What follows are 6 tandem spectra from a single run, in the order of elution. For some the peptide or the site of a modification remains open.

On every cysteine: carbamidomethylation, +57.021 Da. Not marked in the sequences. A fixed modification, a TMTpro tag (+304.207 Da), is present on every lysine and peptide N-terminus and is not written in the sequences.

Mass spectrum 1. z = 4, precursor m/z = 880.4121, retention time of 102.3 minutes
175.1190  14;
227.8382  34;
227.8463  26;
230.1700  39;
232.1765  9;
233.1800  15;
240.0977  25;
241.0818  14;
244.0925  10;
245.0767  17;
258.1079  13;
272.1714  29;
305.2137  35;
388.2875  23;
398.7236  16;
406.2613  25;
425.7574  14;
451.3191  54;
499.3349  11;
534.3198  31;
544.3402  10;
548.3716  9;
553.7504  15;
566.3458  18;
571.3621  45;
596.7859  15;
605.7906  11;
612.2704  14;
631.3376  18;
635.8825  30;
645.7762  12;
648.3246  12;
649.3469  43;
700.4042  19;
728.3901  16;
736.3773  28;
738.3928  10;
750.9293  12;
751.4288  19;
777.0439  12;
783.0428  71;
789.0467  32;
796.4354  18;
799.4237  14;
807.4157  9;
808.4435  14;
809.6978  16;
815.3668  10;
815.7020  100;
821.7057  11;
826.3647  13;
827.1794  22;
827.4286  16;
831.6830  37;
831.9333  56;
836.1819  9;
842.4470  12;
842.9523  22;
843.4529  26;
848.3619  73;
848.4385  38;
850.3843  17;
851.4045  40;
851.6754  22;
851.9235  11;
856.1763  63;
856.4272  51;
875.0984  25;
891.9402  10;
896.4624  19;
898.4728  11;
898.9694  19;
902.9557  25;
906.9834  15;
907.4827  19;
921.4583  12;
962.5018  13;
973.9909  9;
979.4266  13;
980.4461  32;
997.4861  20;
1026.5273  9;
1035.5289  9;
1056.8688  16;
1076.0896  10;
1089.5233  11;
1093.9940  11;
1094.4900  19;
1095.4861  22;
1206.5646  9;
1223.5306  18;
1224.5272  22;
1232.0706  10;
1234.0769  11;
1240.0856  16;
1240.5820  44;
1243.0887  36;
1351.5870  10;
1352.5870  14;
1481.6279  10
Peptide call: TQDSDENEQEQQS[+79.9663]DTEEGSNKK
Certainty: 95%
Precursor error: +1.2 ppm
Precursor neutral mass: 3517.619 Da
Annotated peaks: 451.32: y1, 499.33: y3 2+, 571.36: y5 2+, 635.88: y6 2+, 700.40: y7 2+, 750.93: y8 2+, 808.44: y9 2+, 891.94: y10 2+, 406.26: b1, 534.32: b2, 649.35: b3, 736.38: b4, 851.40: b5, 980.45: b6, 1094.49: b7, 1223.53: b8, 1351.59: b9, 842.95: y10-H3PO4 2+, 906.98: y11-H3PO4 2+, 1035.53: y13-H3PO4 2+, 631.34: b3-H2O, 305.21: cleaved tag, 751.43: y8 2+ M+1, 843.45: y10-H3PO4 2+ M+1, 907.48: y11-H3PO4 2+ M+1, 1095.49: b7 M+1, 1224.53: b8 M+1, 1352.59: b9 M+1

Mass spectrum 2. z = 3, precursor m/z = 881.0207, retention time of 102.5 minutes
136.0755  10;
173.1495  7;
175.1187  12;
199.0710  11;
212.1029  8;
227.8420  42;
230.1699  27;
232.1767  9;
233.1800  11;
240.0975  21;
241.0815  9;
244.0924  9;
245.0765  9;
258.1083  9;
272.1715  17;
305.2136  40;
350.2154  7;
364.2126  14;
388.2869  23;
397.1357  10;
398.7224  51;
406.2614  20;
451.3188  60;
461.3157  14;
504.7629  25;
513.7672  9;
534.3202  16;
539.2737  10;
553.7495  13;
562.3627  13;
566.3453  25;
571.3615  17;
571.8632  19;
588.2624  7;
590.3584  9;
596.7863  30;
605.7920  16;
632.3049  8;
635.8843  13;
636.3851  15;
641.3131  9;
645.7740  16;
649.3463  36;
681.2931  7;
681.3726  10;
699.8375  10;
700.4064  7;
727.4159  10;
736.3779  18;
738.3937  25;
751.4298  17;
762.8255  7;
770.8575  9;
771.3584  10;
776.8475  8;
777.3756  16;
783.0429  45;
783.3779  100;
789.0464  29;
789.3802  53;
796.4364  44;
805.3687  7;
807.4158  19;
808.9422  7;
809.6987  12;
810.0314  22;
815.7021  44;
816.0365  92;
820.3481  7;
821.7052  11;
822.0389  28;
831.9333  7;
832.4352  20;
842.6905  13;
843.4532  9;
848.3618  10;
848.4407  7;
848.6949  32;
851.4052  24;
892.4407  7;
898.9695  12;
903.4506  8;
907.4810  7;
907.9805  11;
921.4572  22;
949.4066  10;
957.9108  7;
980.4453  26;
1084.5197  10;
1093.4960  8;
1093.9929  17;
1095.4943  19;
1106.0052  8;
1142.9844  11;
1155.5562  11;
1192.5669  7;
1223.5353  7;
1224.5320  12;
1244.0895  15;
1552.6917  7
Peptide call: REHS[+79.9663]PDS[+79.9663]DAYNS[+79.9663]GDDK
Certainty: 99%
Precursor error: -1.0 ppm
Precursor neutral mass: 2640.040 Da
Annotated peaks: 451.32: y1, 566.35: y2, 681.37: y3, 738.39: y4, 461.32: b1, 590.36: b2, 727.42: b3, 364.21: b3 2+, 553.75: b6 2+, 807.42: y5-H3PO4, 921.46: y6-H3PO4, 1084.52: y7-H3PO4, 1155.56: y8-H3PO4, 796.44: b4-H3PO4, 398.72: b4-H3PO4 2+, 504.76: b6-H3PO4 2+, 588.26: b7-H3PO4 2+, 645.77: b8-H3PO4 2+, 681.29: b9-H3PO4 2+, 762.83: b10-H3PO4 2+, 562.36: a2, 848.36: precursor-H3PO4 3+, 136.08: imm(Y), 305.21: cleaved tag

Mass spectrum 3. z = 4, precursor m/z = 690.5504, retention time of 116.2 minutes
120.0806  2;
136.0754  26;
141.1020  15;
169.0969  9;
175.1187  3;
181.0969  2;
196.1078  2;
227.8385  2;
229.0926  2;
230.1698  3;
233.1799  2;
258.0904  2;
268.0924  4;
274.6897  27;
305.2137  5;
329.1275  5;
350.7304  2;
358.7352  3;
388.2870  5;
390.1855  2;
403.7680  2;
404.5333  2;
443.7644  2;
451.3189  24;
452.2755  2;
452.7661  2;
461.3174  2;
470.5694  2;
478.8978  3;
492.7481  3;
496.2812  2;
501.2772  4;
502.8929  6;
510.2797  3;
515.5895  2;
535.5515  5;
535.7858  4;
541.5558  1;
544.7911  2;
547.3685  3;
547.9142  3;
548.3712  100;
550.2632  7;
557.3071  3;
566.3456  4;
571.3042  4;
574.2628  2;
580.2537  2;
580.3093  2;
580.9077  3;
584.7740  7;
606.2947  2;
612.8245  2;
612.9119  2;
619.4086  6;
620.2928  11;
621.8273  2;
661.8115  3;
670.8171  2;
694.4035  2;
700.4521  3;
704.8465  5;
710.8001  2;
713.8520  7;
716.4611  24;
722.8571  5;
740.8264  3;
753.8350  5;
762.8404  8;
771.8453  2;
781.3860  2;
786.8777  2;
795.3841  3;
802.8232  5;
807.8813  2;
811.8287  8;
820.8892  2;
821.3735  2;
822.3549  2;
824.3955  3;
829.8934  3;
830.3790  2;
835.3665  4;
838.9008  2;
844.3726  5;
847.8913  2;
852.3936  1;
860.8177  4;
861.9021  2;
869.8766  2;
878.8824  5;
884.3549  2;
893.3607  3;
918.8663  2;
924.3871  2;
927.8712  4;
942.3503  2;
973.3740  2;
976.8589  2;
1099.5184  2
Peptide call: RRT[+79.9663]ADDS[+79.9663]ATS[+79.9663]DYCPAPK
Certainty: 55%
Close rivals: RRT[+79.9663]ADDS[+79.9663]AT[+79.9663]SDYCPAPK [35%]
Same sequence; the site is what is uncertain.
Precursor neutral mass: 2758.172 Da
Annotated peaks under the best match: 451.32: y1, 548.37: y2, 274.69: y2 2+, 619.41: y3, 716.46: y4, 358.74: y4 2+, 461.32: b1, 492.75: b5 2+, 1099.52: b6, 550.26: b6 2+, 860.82: b11 2+, 942.35: b12 2+, 700.45: b3-H3PO4, 350.73: b3-H3PO4 2+, 443.76: b5-H3PO4 2+, 501.28: b6-H3PO4 2+, 584.77: b7-H3PO4 2+, 620.29: b8-H3PO4 2+, 670.82: b9-H3PO4 2+, 710.80: b9-H2O 2+, 811.83: b11-H3PO4 2+, 893.36: b12-H3PO4 2+, 973.37: b13-H3PO4 2+, 141.10: int PA-CO, 169.10: int PA, 258.09: int CP, 329.13: int CPA, 136.08: imm(Y), 305.21: cleaved tag

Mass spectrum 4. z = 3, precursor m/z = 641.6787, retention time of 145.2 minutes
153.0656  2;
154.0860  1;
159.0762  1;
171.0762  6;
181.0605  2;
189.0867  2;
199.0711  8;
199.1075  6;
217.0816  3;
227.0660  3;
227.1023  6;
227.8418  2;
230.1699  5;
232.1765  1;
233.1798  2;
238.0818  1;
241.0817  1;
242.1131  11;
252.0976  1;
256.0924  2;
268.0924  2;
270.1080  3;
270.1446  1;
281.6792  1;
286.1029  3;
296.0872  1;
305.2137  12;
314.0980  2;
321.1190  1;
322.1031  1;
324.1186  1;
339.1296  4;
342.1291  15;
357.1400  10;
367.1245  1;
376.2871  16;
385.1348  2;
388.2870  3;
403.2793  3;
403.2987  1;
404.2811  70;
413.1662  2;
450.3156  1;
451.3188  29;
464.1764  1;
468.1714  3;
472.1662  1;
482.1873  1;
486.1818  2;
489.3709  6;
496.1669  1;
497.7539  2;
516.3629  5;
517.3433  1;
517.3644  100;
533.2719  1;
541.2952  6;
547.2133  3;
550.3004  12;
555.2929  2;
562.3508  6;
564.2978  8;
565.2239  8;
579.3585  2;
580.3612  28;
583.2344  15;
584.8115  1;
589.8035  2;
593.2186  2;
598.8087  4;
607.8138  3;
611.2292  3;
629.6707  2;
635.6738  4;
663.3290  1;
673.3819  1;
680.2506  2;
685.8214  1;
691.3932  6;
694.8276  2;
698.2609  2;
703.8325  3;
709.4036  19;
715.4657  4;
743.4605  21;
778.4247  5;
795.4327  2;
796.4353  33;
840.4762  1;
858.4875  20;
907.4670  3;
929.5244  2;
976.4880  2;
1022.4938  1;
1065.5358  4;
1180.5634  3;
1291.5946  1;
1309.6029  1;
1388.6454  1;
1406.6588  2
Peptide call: VIPEDAS[-18.0106]ESEEK
Certainty: 85%
Precursor error: +0.7 ppm
Precursor neutral mass: 1922.014 Da
Annotated peaks: 451.32: y1, 580.36: y2, 709.40: y3, 796.44: y4, 497.75: y6 2+, 1065.54: y7, 533.27: y7 2+, 1180.56: y8, 1309.60: y9, 1406.66: y10, 703.83: y10 2+, 404.28: b1, 517.36: b2, 743.46: b4, 858.49: b5, 929.52: b6, 562.35: y2-H2O, 281.68: y2-H2O 2+, 691.39: y3-H2O, 778.42: y4-H2O, 907.47: y5-H2O, 976.49: y6-H2O, 1291.59: y9-H2O, 1388.65: y10-H2O, 694.83: y10-H2O 2+, 840.48: b5-H2O, 376.29: a1, 489.37: a2, 715.47: a4, 635.67: precursor-H2O 3+, 171.08: int S[-18.0106]E-CO, 181.06: int S[-18.0106]E-H2O, 189.09: int ES-CO, 199.07: int S[-18.0106]E, 199.11: int PE-CO, 217.08: int ES, 227.10: int PE, 238.08: int DAS[-18.0106]-H2O, 252.10: int AS[-18.0106]E-H2O, 256.09: int DAS[-18.0106], 268.09: int S[-18.0106]ES-H2O, 270.11: int AS[-18.0106]E, 286.10: int S[-18.0106]ES, 324.12: int PED-H2O, 342.13: int PED, 357.14: int AS[-18.0106]ES, 385.13: int EDAS[-18.0106], 413.17: int PEDA, 482.19: int PEDAS[-18.0106], 611.23: int PEDAS[-18.0106]E, 305.21: cleaved tag

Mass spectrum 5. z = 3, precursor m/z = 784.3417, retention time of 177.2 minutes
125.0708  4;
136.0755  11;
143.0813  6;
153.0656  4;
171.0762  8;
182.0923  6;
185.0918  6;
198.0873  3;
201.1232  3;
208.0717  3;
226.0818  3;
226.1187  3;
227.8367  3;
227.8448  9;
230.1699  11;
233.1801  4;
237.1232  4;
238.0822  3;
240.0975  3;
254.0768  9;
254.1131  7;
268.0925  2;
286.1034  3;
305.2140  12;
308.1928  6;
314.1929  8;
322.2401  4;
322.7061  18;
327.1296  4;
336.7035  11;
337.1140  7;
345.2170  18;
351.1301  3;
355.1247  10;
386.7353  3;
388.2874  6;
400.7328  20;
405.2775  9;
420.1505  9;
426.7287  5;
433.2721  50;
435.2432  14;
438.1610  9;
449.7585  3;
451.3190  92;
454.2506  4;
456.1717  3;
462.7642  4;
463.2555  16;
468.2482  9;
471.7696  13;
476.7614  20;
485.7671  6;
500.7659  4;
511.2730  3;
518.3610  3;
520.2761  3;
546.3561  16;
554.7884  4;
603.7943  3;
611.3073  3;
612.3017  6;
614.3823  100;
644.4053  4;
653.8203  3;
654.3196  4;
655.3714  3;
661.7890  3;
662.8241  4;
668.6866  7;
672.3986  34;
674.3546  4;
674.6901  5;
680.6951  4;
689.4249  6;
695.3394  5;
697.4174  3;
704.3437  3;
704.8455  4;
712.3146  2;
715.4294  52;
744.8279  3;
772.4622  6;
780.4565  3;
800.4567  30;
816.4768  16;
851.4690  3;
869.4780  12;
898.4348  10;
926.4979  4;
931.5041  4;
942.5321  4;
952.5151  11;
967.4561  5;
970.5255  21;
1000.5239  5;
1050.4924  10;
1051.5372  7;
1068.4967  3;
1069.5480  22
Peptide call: QLS[+79.9663]GQS[+79.9663]TSS[+79.9663]DTTYK
Certainty: 65%
Close rivals: QLS[+79.9663]GQSTS[+79.9663]S[+79.9663]DTTYK [10%]; QLS[+79.9663]GQS[+79.9663]TS[+79.9663]SDTTYK [10%]; QLS[+79.9663]GQST[+79.9663]SS[+79.9663]DTTYK [10%]
Same sequence; the site is what is uncertain.
Precursor neutral mass: 2350.003 Da
Annotated peaks under the best match: 451.32: y1, 614.38: y2, 715.43: y3, 816.48: y4, 931.50: y5, 433.27: b1, 546.36: b2, 898.43: b5, 697.42: y3-H2O, 1000.52: y6-H3PO4, 500.77: y6-H3PO4 2+, 695.34: b3-H2O, 672.40: b4-H3PO4, 800.46: b5-H3PO4, 967.46: b6-H3PO4, 1068.50: b7-H3PO4, 405.28: a1, 518.36: a2, 136.08: imm(Y), 305.21: cleaved tag

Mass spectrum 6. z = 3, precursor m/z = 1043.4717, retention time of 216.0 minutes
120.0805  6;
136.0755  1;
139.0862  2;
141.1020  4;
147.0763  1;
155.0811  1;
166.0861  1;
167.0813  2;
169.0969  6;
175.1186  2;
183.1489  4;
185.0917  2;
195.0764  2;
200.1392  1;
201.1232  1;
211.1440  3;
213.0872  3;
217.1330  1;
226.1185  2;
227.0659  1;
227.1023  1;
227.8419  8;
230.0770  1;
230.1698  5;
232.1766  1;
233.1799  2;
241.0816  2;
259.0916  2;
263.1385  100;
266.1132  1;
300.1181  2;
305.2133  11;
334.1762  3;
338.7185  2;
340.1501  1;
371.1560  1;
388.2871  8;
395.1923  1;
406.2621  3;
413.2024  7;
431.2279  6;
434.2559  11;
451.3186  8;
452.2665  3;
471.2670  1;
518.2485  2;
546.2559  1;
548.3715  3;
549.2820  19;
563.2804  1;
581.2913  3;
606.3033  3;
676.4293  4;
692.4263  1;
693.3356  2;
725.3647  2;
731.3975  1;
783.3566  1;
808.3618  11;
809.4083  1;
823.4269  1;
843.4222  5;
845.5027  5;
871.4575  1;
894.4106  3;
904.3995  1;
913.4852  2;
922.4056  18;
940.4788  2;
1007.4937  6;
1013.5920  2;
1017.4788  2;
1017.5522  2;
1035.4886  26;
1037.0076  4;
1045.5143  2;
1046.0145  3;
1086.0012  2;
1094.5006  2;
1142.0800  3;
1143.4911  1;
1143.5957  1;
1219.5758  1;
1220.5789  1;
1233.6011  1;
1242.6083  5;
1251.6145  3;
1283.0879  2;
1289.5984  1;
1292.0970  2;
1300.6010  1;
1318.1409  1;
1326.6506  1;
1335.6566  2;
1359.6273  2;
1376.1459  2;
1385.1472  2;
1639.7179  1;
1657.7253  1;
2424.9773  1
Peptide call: EN[+0.9840]GS[+79.9663]DNLPS[+79.9663]SAGSGDKPLSDPAPF
Certainty: 85%
Precursor error: +0.4 ppm
Precursor neutral mass: 3127.393 Da
Annotated peaks: 166.09: y1, 263.14: y2, 334.18: y3, 431.23: y4, 546.26: y5, 843.42: y8, 434.26: b1, 549.28: b2, 606.30: b3, 1143.49: b16 2+, 823.43: y14-NH3 2+, 904.40: b6-H3PO4, 1017.48: b7-H3PO4, 1094.50: b16-H3PO4 2+, 1300.60: b20-H3PO4 2+, 406.26: a1, 141.10: int PA-CO, 169.10: int PA, 183.15: int LP-CO, 185.09: int DP-CO, 201.12: int LS, 211.14: int LP, 213.09: int DP, 230.08: int DN, 300.12: int SDP, 371.16: int SDPA, 413.20: int PLSD, 581.29: int PLSDPA, 120.08: imm(F), 305.21: cleaved tag

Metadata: This sample is of Homo sapiens origin. Peptides were generated by digestion with trypsin. Fragment ions were generated by HCD.